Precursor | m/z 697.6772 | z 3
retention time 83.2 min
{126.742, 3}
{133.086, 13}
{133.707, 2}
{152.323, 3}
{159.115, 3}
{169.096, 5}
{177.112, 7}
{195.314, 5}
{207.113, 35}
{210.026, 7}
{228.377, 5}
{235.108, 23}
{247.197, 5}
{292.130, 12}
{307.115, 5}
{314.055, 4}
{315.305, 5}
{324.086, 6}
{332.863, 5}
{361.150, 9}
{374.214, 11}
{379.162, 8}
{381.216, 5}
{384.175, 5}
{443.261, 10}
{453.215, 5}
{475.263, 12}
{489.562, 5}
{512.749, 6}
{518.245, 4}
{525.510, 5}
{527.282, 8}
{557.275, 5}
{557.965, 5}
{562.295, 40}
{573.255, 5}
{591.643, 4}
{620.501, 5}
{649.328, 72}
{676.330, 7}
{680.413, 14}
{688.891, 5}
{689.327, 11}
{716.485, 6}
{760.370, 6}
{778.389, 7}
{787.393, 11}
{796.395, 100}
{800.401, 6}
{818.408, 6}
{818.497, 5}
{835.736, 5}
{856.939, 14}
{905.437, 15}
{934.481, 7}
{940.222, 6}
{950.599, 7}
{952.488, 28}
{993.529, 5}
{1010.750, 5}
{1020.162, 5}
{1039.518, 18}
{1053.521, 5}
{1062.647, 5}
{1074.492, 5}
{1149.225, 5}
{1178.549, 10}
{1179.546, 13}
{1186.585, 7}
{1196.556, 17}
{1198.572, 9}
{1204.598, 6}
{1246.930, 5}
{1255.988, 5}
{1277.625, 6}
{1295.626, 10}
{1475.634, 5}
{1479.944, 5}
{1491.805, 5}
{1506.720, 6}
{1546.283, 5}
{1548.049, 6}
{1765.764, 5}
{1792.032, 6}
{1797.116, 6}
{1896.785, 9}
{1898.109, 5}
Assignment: SFGSPVTTQFSGVFSSTQAR
Confidence: 99%
Also possible: nothing close
Mods: none
Formula: C92H139N25O31
Calculated monoisotopic mass: 2090.0069 Da
Precursor mass error: +1.4 ppm
Intensity explained: 58%
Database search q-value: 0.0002
From protein: Putative regulatory protein FmdB zinc ribbon domain-containing protein (cbdbA1662, A0A916KND6)
Peak identities: 374.214 is y(3), 475.263 is y(4), 562.295 is y(5), 649.328 is y(6), 796.395 is y(7), 952.488 is y(9), 1039.518 is y(10), 1186.585 is y(11), 856.939 is y(16)^2+, 235.108 is b(2), 292.130 is b(3), 379.162 is b(4), 676.330 is b(7), 905.437 is b(9), 1196.556 is b(12), 1295.626 is b(13), 778.389 is y(7)-H2O, 934.481 is y(9)-H2O, 361.150 is b(4)-H2O, 557.275 is b(6)-H2O, 1178.549 is b(12)-H2O, 1277.625 is b(13)-H2O, 207.113 is a(2), 527.282 is internal-PVTTQ, 1179.546 is b(12)-H2O isotope

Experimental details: Organism: Dehalococcoides mccartyi CBDB1. Conditions of this sample: strain: CBDB1; material: cells; medium: carbonate-buffered synthetic medium with acetate, hydrogen and 1,2,3-trichlorobenzene. For digestion, trypsin was used.